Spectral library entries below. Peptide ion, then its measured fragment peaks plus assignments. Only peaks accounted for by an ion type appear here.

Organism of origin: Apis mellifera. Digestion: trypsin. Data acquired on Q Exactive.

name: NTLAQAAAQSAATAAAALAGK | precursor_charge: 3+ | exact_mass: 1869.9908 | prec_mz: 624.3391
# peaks
(129.066, 0.09) internal AG
(129.102, 0.11) y1-H2O
(143.081, 0.28) internal AA
(145.097, 0.09) internal AT-CO
(173.092, 0.10) internal AT
(188.103, 0.35) a2
(198.087, 0.31) b2-H2O
(200.103, 0.41) internal AQ
(204.134, 0.26) y2
(214.117, 0.18) internal AAA
(216.098, 0.69) b2
(256.164, 0.12) internal AAL
(269.124, 0.18) internal AQS-H2O
(271.139, 0.27) internal AQA
(275.171, 0.40) y3
(285.156, 0.22) internal AAAA
(287.135, 0.10) internal AQS
(301.186, 0.13) y7 2+
(311.170, 0.22) b3-H2O
(313.186, 0.10) internal LAQ
(327.202, 0.20) internal AAAL
(329.181, 0.29) b3
(342.177, 0.20) internal AQAA
(388.254, 0.32) y4
(400.217, 0.20) b4
(459.290, 0.36) y5
(528.279, 0.19) b5
(530.329, 0.49) y6
(581.301, 0.16) b6-H2O
(582.289, 0.27) b6-NH3
(599.314, 0.31) b6
(601.368, 0.91) y7
(652.340, 0.20) b7-H2O
(653.326, 0.39) b7-NH3
(670.354, 0.22) b7
(672.405, 0.58) y8
(723.373, 0.14) b8-H2O
(724.362, 0.27) b8-NH3
(741.384, 0.12) b8
(773.451, 0.92) y9
(826.474, 0.13) y10-H2O
(844.487, 1.00) y10
(897.506, 0.14) y11-H2O
(915.522, 0.32) y11
(984.542, 0.13) y12-H2O
(1002.555, 0.56) y12
//
Match confidence: firm

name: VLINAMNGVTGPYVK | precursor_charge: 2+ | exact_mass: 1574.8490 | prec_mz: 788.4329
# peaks
(129.102, 0.16) y1-H2O
(130.086, 0.06) y1-NH3
(136.076, 0.04) imm(Y)
(147.113, 0.15) y1
(183.113, 0.06) internal VT-H2O
(185.165, 0.92) a2
(199.180, 0.08) internal LI-CO
(200.139, 0.05) internal IN-CO
(201.123, 0.04) internal VT
(213.159, 1.00) b2
(227.175, 0.06) internal LI
(228.134, 0.25) internal IN
(246.180, 0.16) y2
(299.170, 0.24) internal INA
(317.127, 0.06) internal NAM
(318.142, 0.09) internal GPY
(341.217, 0.05) internal LIN
(419.188, 0.07) internal TGPY
(506.291, 0.41) y4
(511.320, 0.07) b5
(563.316, 0.59) y5
(664.365, 0.91) y6
(820.447, 0.46) y8
(917.467, 0.12) y9-NH3
(934.502, 0.72) y9
(1065.532, 0.85) y10
(1136.574, 0.42) y11
(1233.592, 0.09) y12-NH3
(1250.625, 0.57) y12
(1363.681, 0.11) y13
(1364.694, 0.12) y13 M+1
//
Match confidence: firm

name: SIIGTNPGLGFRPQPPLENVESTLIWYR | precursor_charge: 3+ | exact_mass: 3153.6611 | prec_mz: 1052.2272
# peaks
(136.075, 0.01) imm(Y)
(171.112, 0.01) internal IG
(173.128, 0.11) a2
(175.119, 0.02) y1
(201.123, 0.08) b2
(296.196, 0.01) b3-H2O
(323.170, 0.01) internal PQP
(371.228, 0.01) b4
(386.203, 0.02) internal IGTN
(454.271, 0.02) b5-H2O
(507.236, 0.01) y3-NH3
(524.261, 0.04) y3
(568.307, 0.01) b6-H2O
(628.351, 0.01) internal PGLGFR
(637.344, 0.02) y4
(750.418, 0.01) y5
(851.461, 0.02) y6
(853.467, 0.02) b9
(938.509, 0.08) y7
(1067.548, 0.10) y8
(1151.613, 0.04) y19 2+
(1166.610, 0.02) y9
(1263.638, 0.01) y10-NH3
(1276.144, 0.01) y22-H2O 2+
(1280.664, 0.05) y10
(1342.204, 0.05) y23 2+
(1391.707, 0.01) y11-H2O
(1409.690, 0.02) y11
(1412.752, 0.02) y25-NH3 2+
(1438.752, 0.01) b14
(1619.823, 0.02) y13
(1716.894, 0.19) y14
(1941.980, 0.02) y16
(2245.143, 0.02) y18
(2415.271, 0.06) y20
(2472.297, 0.11) y21
(2552.348, 0.07) y22-NH3
(2569.328, 1.00) y22
(2665.329, 0.03) y23-H2O
(2683.372, 0.17) y23
(2841.433, 0.42) y25
(2954.507, 0.14) y26
//
Match confidence: firm

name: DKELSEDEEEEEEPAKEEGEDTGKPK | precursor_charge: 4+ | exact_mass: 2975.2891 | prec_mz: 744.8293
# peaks
(129.102, 1.00) y1-H2O
(147.112, 0.32) y1
(226.119, 0.10) b2-H2O
(226.155, 0.10) y2-H2O
(244.165, 0.50) y2
(297.193, 0.10) internal PAK
(373.174, 0.07) b3
(486.248, 0.19) b4
(530.328, 0.11) y5
(555.266, 0.08) b5-H2O
(609.293, 0.09) y11 2+
(645.352, 0.09) y6
(748.856, 0.13) y14-H2O 2+
(749.368, 0.12) y14-NH3 2+
(813.396, 0.11) y8-H2O
(817.347, 0.22) b7
(831.415, 0.10) y8
(886.899, 0.09) y16 2+
(942.430, 0.10) y17-H2O 2+
(944.407, 0.10) b16 2+
(946.392, 0.09) b8
(960.459, 0.09) y9
(1071.488, 0.14) y10-H2O
(1075.436, 0.09) b9
(1089.493, 0.16) y10
(1204.485, 0.09) b10
(1385.688, 0.93) y13
//
Match confidence: firm